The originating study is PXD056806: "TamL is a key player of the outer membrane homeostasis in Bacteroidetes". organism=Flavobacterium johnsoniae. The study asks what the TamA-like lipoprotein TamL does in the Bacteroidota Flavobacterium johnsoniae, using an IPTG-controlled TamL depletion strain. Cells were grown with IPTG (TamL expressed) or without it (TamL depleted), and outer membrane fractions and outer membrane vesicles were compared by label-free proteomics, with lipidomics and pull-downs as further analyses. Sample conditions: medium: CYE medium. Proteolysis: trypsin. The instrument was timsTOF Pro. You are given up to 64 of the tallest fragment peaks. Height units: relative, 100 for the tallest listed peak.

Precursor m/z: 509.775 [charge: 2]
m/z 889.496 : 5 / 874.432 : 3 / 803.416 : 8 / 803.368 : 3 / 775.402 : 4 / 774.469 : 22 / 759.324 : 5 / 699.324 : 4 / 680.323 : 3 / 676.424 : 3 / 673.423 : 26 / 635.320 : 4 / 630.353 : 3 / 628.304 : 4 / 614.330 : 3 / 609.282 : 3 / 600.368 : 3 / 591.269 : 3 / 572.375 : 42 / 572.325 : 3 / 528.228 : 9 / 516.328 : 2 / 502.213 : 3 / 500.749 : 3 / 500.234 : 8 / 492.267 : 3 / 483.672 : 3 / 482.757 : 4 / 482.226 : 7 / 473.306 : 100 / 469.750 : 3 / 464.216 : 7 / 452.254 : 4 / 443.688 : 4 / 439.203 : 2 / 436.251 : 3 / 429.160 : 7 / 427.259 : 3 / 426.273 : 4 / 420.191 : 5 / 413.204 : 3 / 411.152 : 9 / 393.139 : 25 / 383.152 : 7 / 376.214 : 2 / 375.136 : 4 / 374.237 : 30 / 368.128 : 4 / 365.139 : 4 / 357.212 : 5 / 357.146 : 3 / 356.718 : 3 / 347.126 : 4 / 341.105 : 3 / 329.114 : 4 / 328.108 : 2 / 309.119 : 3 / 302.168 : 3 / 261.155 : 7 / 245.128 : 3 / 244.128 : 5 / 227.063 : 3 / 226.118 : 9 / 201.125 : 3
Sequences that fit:
* EDTTVVINK, probability 0.99
Modifications: none
Elemental formula: C43H75N11O17
Bonds covered: 7 of 8
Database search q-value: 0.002
From protein: Lipid/polyisoprenoid-binding YceI-like domain-containing protein (SAMN05444388_101125, A0A1M5FVG6)
Position in protein: 28-36
Taxon: Flavobacterium johnsoniae
Neutral mass: 1017.535 Da
Assignments: 261.155 [y2]; 374.237 [y3]; 473.306 [y4]; 572.375 [y5]; 673.423 [y6]; 774.469 [y7]; 889.496 [y8]; 244.128 [y2-NH3]; 357.212 [y3-NH3]; 227.063 [b2-H2O]; 429.160 [b4-H2O]; 528.228 [b5-H2O]; 201.125 [int. TV]; 302.168 [int. TTV]